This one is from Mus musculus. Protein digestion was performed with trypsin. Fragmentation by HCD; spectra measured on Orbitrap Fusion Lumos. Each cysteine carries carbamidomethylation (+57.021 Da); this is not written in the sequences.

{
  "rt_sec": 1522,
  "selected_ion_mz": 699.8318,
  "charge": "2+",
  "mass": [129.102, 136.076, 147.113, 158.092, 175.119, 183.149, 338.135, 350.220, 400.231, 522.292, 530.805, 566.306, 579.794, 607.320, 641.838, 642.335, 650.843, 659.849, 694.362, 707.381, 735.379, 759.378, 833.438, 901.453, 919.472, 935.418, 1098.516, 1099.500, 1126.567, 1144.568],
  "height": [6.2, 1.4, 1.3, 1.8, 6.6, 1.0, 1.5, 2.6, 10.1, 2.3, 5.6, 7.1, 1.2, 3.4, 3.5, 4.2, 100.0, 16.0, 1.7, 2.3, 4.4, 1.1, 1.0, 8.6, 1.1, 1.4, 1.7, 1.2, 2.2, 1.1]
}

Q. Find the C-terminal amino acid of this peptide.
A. It is arginine (R).

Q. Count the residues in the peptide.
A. It has 11 residues.

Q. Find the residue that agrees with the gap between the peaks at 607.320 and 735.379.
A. Peak-to-peak difference 128.059; matches glutamine (Q), residue mass 128.059.

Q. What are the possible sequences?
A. (-17.03)-QEPLRQPS(+79.97)PQR, 99%

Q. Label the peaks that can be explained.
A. 650.843 p-H3PO4^2+ | 400.231 y3 | 901.453 b8-H3PO4 | 566.306 y5-H3PO4 | 175.119 y1 | 530.805 y9-H3PO4^2+ | 735.379 b6 | 607.320 b5 | 707.381 a6 | 1126.567 b10-H3PO4 | 158.092 y1-NH3 | 694.362 y6-H3PO4 | 338.135 b3 | 579.794 y9^2+